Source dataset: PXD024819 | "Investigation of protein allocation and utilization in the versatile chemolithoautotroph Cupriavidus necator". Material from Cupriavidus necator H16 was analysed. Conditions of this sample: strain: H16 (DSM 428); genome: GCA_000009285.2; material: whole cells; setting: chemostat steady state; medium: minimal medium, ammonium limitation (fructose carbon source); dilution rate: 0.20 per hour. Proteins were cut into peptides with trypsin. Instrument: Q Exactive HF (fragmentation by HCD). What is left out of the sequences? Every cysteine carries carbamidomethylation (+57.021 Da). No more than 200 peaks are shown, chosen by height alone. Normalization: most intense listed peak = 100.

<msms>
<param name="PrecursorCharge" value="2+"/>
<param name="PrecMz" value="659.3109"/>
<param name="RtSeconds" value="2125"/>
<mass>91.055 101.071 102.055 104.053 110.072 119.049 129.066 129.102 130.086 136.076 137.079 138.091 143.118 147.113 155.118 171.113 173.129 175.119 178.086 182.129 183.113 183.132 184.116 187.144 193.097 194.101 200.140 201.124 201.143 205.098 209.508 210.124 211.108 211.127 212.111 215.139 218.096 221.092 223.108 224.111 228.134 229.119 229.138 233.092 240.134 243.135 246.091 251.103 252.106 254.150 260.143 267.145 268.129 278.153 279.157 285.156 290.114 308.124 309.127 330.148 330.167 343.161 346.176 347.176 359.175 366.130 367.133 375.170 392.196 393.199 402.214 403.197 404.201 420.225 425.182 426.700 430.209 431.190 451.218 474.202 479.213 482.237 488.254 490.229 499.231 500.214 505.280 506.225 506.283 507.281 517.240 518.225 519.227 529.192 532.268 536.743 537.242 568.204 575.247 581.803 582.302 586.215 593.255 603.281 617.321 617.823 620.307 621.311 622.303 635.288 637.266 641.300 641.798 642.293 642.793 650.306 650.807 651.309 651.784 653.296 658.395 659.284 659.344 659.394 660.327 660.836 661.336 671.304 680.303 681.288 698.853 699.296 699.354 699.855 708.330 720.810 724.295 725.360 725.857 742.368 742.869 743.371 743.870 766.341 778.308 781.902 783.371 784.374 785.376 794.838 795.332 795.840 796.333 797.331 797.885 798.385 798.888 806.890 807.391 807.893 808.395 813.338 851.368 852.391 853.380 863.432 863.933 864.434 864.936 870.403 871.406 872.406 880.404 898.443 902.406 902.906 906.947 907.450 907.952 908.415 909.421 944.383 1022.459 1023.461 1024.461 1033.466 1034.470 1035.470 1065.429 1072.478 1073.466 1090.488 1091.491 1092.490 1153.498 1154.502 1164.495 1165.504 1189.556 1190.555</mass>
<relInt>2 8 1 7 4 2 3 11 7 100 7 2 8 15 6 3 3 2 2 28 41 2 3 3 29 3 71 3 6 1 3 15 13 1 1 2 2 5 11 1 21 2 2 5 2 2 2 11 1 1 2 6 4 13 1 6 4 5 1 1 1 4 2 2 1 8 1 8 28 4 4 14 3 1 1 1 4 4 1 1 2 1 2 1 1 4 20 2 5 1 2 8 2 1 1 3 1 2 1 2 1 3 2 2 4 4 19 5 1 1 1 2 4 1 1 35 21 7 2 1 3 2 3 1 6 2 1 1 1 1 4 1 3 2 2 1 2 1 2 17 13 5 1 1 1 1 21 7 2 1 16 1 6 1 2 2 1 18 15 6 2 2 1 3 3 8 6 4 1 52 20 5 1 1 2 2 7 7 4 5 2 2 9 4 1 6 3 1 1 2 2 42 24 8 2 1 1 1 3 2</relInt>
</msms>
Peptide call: QVGYSYDINMK
Estimated probability: 0.99
Mods: none | Elemental formula: C58H88N14O19S | Theoretical neutral mass: 1316.6071 Da | Cleavages seen: 10 of 10 | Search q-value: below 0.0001 | Protein: ABC-type transporter, periplasmic component: PAAT family (H16_A0472, Q0KEE9)
Explained peaks: 136.08 Y immonium, 200.14 a2, 870.40 y7, 1090.49 y9, 650.31 precursor-18^2, 193.10 int GY-28, 392.20 y3, 1091.49 y9+i, 650.81 precursor-18^2+i, 783.37 y6, 228.13 b2, 505.28 y4, 871.41 y7+i, 620.31 y5, 795.33 b7-18, 210.12 b2-18, 147.11 y1, 278.15 y2, 211.11 b2-17, 251.10 int YS, 129.10 y1-18, 223.11 int YS-28, 1022.46 b9-18, 101.07 a1, 366.13 int SYD, 1092.49 y9+2i, 375.17 y3-17, 518.23 b5-17, 651.31 precursor-18^2+2i, 784.37 y6+i, 137.08 Y immonium+i, 130.09 y1-17, 104.05 M immonium, 285.16 b3, 796.33 b7-18+i, 201.14 a2+i, 267.15 b3-18, 1033.47 y8, 621.31 y5+i, 221.09 int GY, 308.12 int GYS, 872.41 y7+2i, 233.09 int YS-18, 908.42 b8-18, 506.28 y4+i, 343.16 int DIN, 1023.46 b9-18+i, 431.19 b4-17, 268.13 b3-17, 393.20 y3+i, 290.11 int GYS-18, 430.21 b4-18, 1189.56 y10, 201.12 int DI-28, 852.39 y7-18, 1034.47 y8+i, 194.10 int GY-28+i, 536.74 y9-18^2, 853.38 y7-17, 1073.47 y9-17, 517.24 y8^2, 229.14 b2+i, 1153.50 b10-18, 479.21 int SYDI, 506.23 int YDIN, 218.10 int NM-28, 1072.48 y9-18, 1190.56 y10+i, 813.34 b7, 246.09 int NM, 488.25 y4-17, 519.23 b5-17+i, 785.38 y6+2i, 260.14 y2-18, 909.42 b8-18+i, 603.28 y5-17, 229.12 int DI, 681.29 b6-17, 279.16 y2+i, 1154.50 b10-18+i, 529.19 int YSYD, 766.34 y6-17, 211.13 b2-18+i, 252.11 int YS+i, 797.33 b7-18+2i, 359.18 int INM, 537.24 y9-18^2+i, 474.20 int DINM, 224.11 int YS-28+i, 367.13 int SYD+i, 212.11 b2-17+i, 426.70 y7-18^2, 1024.46 b9-18+2i, 309.13 int GYS+i, 1035.47 y8+2i, 680.30 b6-18